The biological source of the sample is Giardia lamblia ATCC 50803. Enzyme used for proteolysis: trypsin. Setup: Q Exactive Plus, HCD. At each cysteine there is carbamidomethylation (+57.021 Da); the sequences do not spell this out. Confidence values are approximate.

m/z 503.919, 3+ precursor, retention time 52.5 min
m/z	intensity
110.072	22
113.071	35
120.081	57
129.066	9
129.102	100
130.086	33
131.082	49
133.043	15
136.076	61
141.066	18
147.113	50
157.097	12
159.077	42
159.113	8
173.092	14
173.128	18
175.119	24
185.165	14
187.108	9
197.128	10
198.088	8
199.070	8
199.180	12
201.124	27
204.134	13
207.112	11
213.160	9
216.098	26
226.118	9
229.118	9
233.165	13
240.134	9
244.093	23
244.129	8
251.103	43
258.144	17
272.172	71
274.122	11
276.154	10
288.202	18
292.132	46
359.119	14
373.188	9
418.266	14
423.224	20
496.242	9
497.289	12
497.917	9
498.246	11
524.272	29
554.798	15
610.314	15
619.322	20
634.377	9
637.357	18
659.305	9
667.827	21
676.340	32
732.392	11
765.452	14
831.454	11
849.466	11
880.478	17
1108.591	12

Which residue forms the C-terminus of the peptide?
Lysine (K).

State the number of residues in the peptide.
13 amino acid residues.

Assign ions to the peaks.
120.081 immonium F | 129.102 y1-H2O | 130.086 y1-NH3 | 131.082 a2 | 141.066 b2-H2O | 147.113 y1 | 159.077 b2 | 258.144 y2-H2O | 276.154 y2 | 359.119 int(NED) | 423.224 y3 | 497.289 y8++ | 497.917 parent-H2O+++ | 498.246 parent-NH3+++ | 524.272 y4 | 554.798 y9++ | 610.314 y10-H2O++ | 619.322 y10++ | 637.357 y5 | 667.827 y11-NH3++ | 676.340 y11++ | 765.452 y6 | 880.478 y7 | 1108.591 y9

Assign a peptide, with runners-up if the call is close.
GTNEDIDKLTFEK [very high, 99%]

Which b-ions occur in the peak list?
b2.

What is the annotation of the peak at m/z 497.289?
m/z 497.289: y8++, the last 8 residues (IDKLTFEK), charge 2+.